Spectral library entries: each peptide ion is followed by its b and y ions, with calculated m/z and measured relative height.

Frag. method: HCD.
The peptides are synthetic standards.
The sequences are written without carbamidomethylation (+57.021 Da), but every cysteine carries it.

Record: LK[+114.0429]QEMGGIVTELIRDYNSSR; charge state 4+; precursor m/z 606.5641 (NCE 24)
```text
356.229 / 3 [b_2],
372.689 / 1 [b_5^2+],
401.200 / 2 [b_6^2+],
429.711 / 4 [b_7^2+],
449.212 / 2 [y_7^2+],
451.897 / 3 [y_11^3+],
463.226 / 1 [y_4],
484.288 / 2 [b_3],
484.920 / 9 [y_12^3+],
486.253 / 7 [b_8^2+],
505.754 / 6 [y_8^2+],
522.614 / 1 [y_13^3+],
535.787 / 3 [b_9^2+],
562.296 / 8 [y_9^2+],
586.311 / 2 [b_10^2+],
613.330 / 8 [b_4],
626.818 / 22 [y_10^2+],
677.341 / 85 [y_11^2+],
726.876 / 100 [y_12^2+],
744.371 / 6 [b_5],
783.418 / 7 [y_13^2+],
801.392 / 4 [b_6],
811.928 / 8 [y_14^2+],
840.439 / 35 [y_15^2+],
858.414 / 28 [b_7],
905.959 / 1 [y_16^2+],
971.498 / 17 [b_8],
1070.566 / 2 [b_9]
```

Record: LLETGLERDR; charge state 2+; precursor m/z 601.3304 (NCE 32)
```text
175.119 / 100 [y_1],
227.175 / 49 [b_2],
290.146 / 9 [y_2],
344.690 / 2 [y_5^2+],
356.218 / 10 [b_3],
373.201 / 8 [y_6^2+],
423.725 / 84 [y_7^2+],
446.247 / 10 [y_3],
457.266 / 3 [b_4],
488.246 / 31 [y_8^2+],
514.287 / 5 [b_5],
544.788 / 43 [y_9^2+],
575.290 / 5 [y_4],
627.371 / 2 [b_6],
688.374 / 2 [y_5],
745.395 / 7 [y_6],
846.443 / 11 [y_7],
912.515 / 4 [b_8],
975.485 / 11 [y_8],
1027.542 / 59 [b_9],
1088.569 / 2 [y_9]
```

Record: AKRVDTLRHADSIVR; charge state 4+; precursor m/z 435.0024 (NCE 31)
```text
175.119 / 29 [y_1],
274.187 / 74 [y_2],
285.672 / 24 [b_5^2+],
359.881 / 13 [b_9^3+],
383.560 / 8 [b_10^3+],
387.271 / 26 [y_3],
389.891 / 32 [y_10^3+],
399.217 / 8 [y_7^2+],
421.902 / 100 [b_11^3+],
450.913 / 16 [b_12^3+],
470.788 / 29 [b_8^2+],
474.303 / 84 [y_4],
477.267 / 13 [y_8^2+],
513.290 / 47 [y_13^3+],
533.809 / 16 [y_9^2+],
539.317 / 45 [b_9^2+],
555.988 / 71 [y_14^3+],
570.336 / 26 [b_5],
574.836 / 8 [b_10^2+],
584.333 / 37 [y_10^2+],
589.330 / 32 [y_5],
632.349 / 24 [b_11^2+],
641.847 / 8 [y_11^2+],
660.367 / 8 [y_6],
675.865 / 18 [b_12^2+],
732.408 / 3 [b_13^2+],
797.426 / 3 [y_7]
```